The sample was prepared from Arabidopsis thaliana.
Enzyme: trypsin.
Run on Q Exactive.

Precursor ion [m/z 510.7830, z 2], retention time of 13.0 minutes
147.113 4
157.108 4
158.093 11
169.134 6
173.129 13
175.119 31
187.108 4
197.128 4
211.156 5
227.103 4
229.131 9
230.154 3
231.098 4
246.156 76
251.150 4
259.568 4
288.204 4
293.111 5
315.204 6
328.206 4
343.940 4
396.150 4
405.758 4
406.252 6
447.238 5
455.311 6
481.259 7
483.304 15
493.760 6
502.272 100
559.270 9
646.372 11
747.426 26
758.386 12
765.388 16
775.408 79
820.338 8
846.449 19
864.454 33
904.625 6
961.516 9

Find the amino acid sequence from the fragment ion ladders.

At charge 2+, a precursor m/z of 510.7830 gives a neutral mass of 1019.551 Da.

From a start of water plus a proton (19.018), the y ions read from the C-terminal end:
y1 175.119: +156.101 = R
y2 246.156: +71.037 = A
y 765.388: +519.232 = a gap (residues unknown)
y 864.454: +99.066 = V
Remaining mass between the last y ion and MH+: 156.10 = R

Start at 1.007 (a proton) and follow the b series from the N-terminus:
b 483.304: +482.297 = a gap (residues unknown)
b 646.372: +163.068 = Y
b 775.408: +129.036 = E
b 846.449: +71.041 = A
Last b ion to whole peptide (MH+, less water): 156.10 = R

b 483.304 plus y 765.388 differs from the neutral mass plus two protons by 227.13 = possibly A + R, or L/I + N, or Q + V

Reading, N- to C-terminus: RV<227.13>YEAR (unresolved stretches are given as masses).

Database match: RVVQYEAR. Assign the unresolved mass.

VQ accounts for the 227.13 gap (calc. 227.127).
Peptide mass: 1019.551 Da (calculated).

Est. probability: 0.99
Fragment ions:
ion	m/z
precursor-NH3^2+	502.272
b6	775.408
y2	246.156
y7	864.454
y1	175.119
b7	846.449
y6	765.388
b4	483.304
b6-NH3	758.386
b5	646.372
y1-NH3	158.093
y2-NH3	229.131
a4	455.311
y1-H2O	157.108